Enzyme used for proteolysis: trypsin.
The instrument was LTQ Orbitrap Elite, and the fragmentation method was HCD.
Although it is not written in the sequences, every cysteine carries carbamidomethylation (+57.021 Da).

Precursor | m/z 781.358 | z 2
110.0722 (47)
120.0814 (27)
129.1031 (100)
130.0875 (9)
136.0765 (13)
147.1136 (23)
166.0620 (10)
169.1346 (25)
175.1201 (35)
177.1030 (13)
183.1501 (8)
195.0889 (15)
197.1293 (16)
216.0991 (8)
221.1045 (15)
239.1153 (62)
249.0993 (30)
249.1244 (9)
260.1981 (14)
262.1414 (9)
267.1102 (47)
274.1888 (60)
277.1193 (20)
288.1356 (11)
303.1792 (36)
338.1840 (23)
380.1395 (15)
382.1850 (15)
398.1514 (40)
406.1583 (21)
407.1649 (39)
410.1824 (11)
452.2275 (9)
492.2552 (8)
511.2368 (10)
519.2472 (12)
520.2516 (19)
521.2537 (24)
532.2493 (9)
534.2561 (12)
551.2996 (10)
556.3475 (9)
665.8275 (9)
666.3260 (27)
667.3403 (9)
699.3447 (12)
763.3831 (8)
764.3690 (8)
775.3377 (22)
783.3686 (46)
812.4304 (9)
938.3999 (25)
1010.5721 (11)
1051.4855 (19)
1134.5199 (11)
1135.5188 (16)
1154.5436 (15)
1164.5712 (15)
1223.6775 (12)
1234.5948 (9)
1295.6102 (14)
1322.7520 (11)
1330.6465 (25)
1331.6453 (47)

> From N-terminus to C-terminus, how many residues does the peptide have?
Length: 13 residues.

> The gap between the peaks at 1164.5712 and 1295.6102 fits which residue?
Delta = 131.0390; match: methionine (M) (residue mass 131.0405).

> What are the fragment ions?
- imm H, 110.0722
- imm Y, 136.0765
- y1, 175.1201
- a2, 239.1153
- b2-18, 249.0993
- b2, 267.1102
- y2, 303.1792
- b3-18, 380.1395
- b3, 398.1514
- b4, 511.2368
- y4, 532.2493
- y7, 775.3377
- y8, 938.3999
- y9, 1051.4855
- y10, 1164.5712
- y11, 1295.6102

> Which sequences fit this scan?
#1 EHMLLYGADNDQR | 99%

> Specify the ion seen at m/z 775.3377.
At m/z 775.3377 the ion is y7, which denotes the last 7 residues (GADNDQR), charge 1+.